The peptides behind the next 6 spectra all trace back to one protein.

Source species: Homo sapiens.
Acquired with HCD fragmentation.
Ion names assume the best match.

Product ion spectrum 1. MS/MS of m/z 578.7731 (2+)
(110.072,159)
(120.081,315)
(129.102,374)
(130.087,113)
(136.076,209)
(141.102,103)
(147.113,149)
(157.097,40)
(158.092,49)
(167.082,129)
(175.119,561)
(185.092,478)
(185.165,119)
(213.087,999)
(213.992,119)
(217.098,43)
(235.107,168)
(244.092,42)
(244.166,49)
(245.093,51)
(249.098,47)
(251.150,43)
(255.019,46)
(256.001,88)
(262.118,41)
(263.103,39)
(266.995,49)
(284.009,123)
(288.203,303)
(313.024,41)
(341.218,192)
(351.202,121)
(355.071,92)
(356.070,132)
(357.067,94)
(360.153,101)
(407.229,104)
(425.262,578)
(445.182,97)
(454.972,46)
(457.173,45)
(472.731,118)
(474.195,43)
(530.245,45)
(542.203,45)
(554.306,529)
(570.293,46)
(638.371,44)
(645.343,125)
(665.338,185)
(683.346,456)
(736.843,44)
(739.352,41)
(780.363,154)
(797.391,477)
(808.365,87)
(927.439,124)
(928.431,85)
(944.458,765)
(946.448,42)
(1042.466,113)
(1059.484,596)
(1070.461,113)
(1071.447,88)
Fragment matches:
| m/z | ion |
|---|---|
| 175.119 | y1 +R |
| 288.203 | y2 +L |
| 425.262 | y3 +H |
| 554.306 | y4 +E |
| 683.346 | y5 +E |
| 797.391 | y6 +N |
| 944.458 | y7 +F |
| 472.731 | y7^2 |
| 1059.484 | y8 +D |
| 530.245 | y8^2 |
| 213.087 | b2 +PD |
| 360.153 | b3 +F |
| 474.195 | b4 +N |
| 158.092 | y1-NH3 |
| 665.338 | y5-H2O |
| 780.363 | y6-NH3 |
| 927.439 | y7-NH3 |
| 1042.466 | y8-NH3 |
| 457.173 | b4-NH3 |
| 185.092 | a2 |
| 235.107 | DF-CO internal |
| 244.092 | NE internal |
| 251.150 | HL internal |
| 262.118 | FN internal |
| 263.103 | DF internal |
| 110.072 | imm H |
| 120.081 | imm F |
Suggested sequence: PDFNEEHLR
Probability correct: 99%

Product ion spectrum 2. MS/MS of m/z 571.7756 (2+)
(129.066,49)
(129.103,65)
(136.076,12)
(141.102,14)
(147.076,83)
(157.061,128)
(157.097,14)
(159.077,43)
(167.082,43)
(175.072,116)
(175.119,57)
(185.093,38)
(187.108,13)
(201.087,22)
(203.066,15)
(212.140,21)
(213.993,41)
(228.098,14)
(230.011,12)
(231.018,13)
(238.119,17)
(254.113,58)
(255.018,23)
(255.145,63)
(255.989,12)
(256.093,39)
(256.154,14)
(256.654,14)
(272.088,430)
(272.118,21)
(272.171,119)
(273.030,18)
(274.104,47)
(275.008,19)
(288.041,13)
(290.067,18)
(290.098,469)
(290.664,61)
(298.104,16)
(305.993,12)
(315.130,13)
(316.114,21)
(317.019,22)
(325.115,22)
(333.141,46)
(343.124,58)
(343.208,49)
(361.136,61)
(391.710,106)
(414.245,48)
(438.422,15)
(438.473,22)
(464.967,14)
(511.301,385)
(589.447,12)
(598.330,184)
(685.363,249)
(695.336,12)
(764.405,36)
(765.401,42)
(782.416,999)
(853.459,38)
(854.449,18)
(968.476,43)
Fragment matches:
| m/z | ion |
|---|---|
| 175.119 | y1 +R |
| 272.171 | y2 +P |
| 343.208 | y3 +A |
| 414.245 | y4 +A |
| 511.301 | y5 +P |
| 598.330 | y6 +S |
| 685.363 | y7 +S |
| 782.416 | y8 +P |
| 391.710 | y8^2 |
| 853.459 | y9 +A |
| 968.476 | y10 +D |
| 175.072 | b2 +SS |
| 290.098 | b3 +D |
| 361.136 | b4 +A |
| 255.145 | y2-NH3 |
| 290.664 | y6-H2O^2 |
| 764.405 | y8-H2O |
| 157.061 | b2-H2O |
| 272.088 | b3-H2O |
| 343.124 | b4-H2O |
| 147.076 | a2 |
| 333.141 | a4 |
| 157.097 | PS-CO internal |
| 167.082 | PS-H2O internal |
| 185.093 | PS internal |
| 203.066 | SD internal |
| 256.093 | SDA-H2O internal |
| 274.104 | SDA internal |
Suggested sequence: SSDAPSSPAAPR
Probability correct: 99%

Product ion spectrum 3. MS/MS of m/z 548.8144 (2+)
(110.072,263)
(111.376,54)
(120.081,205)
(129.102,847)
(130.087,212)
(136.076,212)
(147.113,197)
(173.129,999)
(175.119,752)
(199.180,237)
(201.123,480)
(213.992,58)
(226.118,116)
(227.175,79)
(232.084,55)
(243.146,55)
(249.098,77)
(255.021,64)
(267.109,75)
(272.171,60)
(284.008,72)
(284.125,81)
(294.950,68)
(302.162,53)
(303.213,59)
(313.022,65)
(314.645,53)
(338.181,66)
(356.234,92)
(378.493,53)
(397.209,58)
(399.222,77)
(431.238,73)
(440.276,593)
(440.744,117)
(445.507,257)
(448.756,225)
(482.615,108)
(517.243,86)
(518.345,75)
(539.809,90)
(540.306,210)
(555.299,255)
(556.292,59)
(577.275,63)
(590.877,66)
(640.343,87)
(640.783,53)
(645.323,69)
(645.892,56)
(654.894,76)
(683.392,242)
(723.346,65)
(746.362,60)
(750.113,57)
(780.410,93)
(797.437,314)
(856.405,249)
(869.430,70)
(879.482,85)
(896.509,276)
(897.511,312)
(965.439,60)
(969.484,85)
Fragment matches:
| m/z | ion |
|---|---|
| 175.119 | y1 +R |
| 303.213 | y2 +K |
| 440.276 | y3 +H |
| 555.299 | y4 +D |
| 683.392 | y5 +K |
| 797.437 | y6 +N |
| 399.222 | y6^2 |
| 896.509 | y7 +V |
| 448.756 | y7^2 |
| 201.123 | b2 +SI |
| 780.410 | y6-NH3 |
| 879.482 | y7-NH3 |
| 397.209 | b4-NH3 |
| 173.129 | a2 |
| 539.809 | precursor-H2O^2 |
| 243.146 | NK internal |
| 110.072 | imm H |
| 897.511 | y7 13C |
Suggested sequence: SIVNKDHKR
Probability correct: 99%

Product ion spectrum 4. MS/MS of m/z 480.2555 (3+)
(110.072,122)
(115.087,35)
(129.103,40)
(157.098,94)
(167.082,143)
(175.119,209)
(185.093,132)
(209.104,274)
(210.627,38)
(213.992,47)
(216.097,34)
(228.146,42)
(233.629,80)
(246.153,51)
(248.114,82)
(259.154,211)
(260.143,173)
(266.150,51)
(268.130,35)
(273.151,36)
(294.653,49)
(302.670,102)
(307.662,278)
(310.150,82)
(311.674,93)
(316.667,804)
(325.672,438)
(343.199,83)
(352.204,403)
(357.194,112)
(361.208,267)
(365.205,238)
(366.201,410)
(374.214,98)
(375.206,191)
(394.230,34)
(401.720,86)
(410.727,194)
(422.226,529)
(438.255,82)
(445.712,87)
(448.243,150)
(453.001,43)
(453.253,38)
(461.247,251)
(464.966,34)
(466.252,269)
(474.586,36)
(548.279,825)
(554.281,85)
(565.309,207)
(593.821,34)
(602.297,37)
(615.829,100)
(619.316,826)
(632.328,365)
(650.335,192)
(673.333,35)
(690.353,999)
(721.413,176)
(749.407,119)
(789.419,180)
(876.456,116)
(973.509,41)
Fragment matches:
| m/z | ion |
|---|---|
| 175.119 | y1 +R |
| 246.153 | y2 +A |
| 374.214 | y3 +Q |
| 461.247 | y4 +S |
| 548.279 | y5 +S |
| 619.316 | y6 +A |
| 690.353 | y7 +A |
| 789.419 | y8 +V |
| 876.456 | y9 +S |
| 973.509 | y10 +P |
| 228.146 | b2 +RA |
| 365.205 | b3 +H |
| 466.252 | b4 +T |
| 233.629 | b4^2 |
| 650.335 | b6 +PS |
| 325.672 | b6^2 |
| 749.407 | b7 +V |
| 375.206 | b7^2 |
| 410.727 | b8^2 +A |
| 673.333 | y7-NH3 |
| 448.243 | b4-H2O |
| 273.151 | b5-H2O^2 |
| 632.328 | b6-H2O |
| 316.667 | b6-H2O^2 |
| 366.201 | b7-H2O^2 |
| 401.720 | b8-H2O^2 |
| 438.255 | a4 |
| 721.413 | a7 |
| 157.098 | PS-CO internal |
| 167.082 | PS-H2O internal |
| 185.093 | PS internal |
| 209.104 | AH internal |
| 216.097 | SQ internal |
| 310.150 | AHT internal |
| 110.072 | imm H |
Suggested sequence: RAHTPSVAASSQAR
Probability correct: 99%

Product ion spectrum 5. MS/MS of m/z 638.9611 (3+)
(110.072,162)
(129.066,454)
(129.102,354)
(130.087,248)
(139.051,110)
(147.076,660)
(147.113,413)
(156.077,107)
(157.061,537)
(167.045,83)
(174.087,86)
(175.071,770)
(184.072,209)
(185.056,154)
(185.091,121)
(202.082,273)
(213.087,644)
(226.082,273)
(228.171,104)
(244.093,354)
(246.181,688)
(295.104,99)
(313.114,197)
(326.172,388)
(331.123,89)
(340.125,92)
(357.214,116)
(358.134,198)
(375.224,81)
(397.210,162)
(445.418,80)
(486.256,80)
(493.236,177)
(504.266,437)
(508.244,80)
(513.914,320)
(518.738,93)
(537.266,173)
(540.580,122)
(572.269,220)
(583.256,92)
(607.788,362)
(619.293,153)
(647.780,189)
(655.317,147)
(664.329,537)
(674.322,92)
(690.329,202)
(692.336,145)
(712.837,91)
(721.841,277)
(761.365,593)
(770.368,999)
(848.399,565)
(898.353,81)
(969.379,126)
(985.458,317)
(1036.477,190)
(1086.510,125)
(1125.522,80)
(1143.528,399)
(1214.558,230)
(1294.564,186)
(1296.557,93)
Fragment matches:
| m/z | ion |
|---|---|
| 147.113 | y1 +K |
| 246.181 | y2 +V |
| 375.224 | y3 +E |
| 504.266 | y4 +E |
| 619.293 | y5 +D |
| 690.329 | y6 +A |
| 761.365 | y7 +A |
| 848.399 | y8 +S |
| 985.458 | y9 +H |
| 493.236 | y9^2 |
| 1086.510 | y10 +T |
| 1143.528 | y11 +G |
| 572.269 | y11^2 |
| 1214.558 | y12 +A |
| 607.788 | y12^2 |
| 664.329 | y13^2 +L |
| 721.841 | y14^2 +D |
| 770.368 | y15^2 +P |
| 175.071 | b2 +SS |
| 129.102 | y1-H2O |
| 130.087 | y1-NH3 |
| 228.171 | y2-H2O |
| 357.214 | y3-H2O |
| 486.256 | y4-H2O |
| 1125.522 | y11-H2O |
| 655.317 | y13-H2O^2 |
| 712.837 | y14-H2O^2 |
| 157.061 | b2-H2O |
| 244.093 | b3-H2O |
| 358.134 | b4-H2O |
| 147.076 | a2 |
| 129.066 | AG internal |
| 174.087 | SN-CO internal |
| 184.072 | SN-H2O internal |
| 185.091 | PD-CO internal |
| 202.082 | SN internal |
| 213.087 | PD internal |
| 326.172 | PDL internal |
| 397.210 | PDLA internal |
| 110.072 | imm H |
Suggested sequence: SSSNPDLAGTHSAADEEVK
Probability correct: 99%

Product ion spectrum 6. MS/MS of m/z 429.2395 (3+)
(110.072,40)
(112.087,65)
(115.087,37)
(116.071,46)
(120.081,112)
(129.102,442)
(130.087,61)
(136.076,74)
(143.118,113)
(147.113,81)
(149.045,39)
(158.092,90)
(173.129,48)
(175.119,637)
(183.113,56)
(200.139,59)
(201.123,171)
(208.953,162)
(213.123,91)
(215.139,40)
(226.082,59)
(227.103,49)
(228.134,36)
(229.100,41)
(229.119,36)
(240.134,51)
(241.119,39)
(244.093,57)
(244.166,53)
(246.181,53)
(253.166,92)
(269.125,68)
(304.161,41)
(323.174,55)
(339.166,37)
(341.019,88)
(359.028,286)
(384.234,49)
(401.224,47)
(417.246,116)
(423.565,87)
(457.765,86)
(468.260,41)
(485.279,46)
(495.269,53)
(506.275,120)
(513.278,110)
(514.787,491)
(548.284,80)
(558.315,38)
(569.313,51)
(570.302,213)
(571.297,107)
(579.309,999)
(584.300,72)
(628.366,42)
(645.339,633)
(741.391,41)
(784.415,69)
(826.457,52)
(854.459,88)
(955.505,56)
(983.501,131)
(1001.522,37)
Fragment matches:
| m/z | ion |
|---|---|
| 175.119 | y1 +R |
| 304.161 | y2 +E |
| 417.246 | y3 +I |
| 548.284 | y4 +M |
| 645.339 | y5 +P |
| 323.174 | y5^2 |
| 401.224 | y6^2 +R |
| 457.765 | y7^2 +L |
| 514.787 | y8^2 +N |
| 579.309 | y9^2 +E |
| 158.092 | y1-NH3 |
| 784.415 | y6-NH3 |
| 506.275 | y8-NH3^2 |
| 570.302 | y9-H2O^2 |
| 240.134 | b2-H2O |
| 241.119 | b2-NH3 |
| 423.565 | precursor-NH3^3 |
| 200.139 | NL-CO internal |
| 226.082 | EN-H2O internal |
| 228.134 | NL internal |
| 229.100 | PM internal |
| 244.093 | EN internal |
| 384.234 | NLR internal |
| 513.278 | ENLR internal |
| 112.087 | imm R-NH3 |
Suggested sequence: KENLRPMIER
Probability correct: 99%

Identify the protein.
Dedicator of cytokinesis protein 8 (DOCK8, Q8NF50).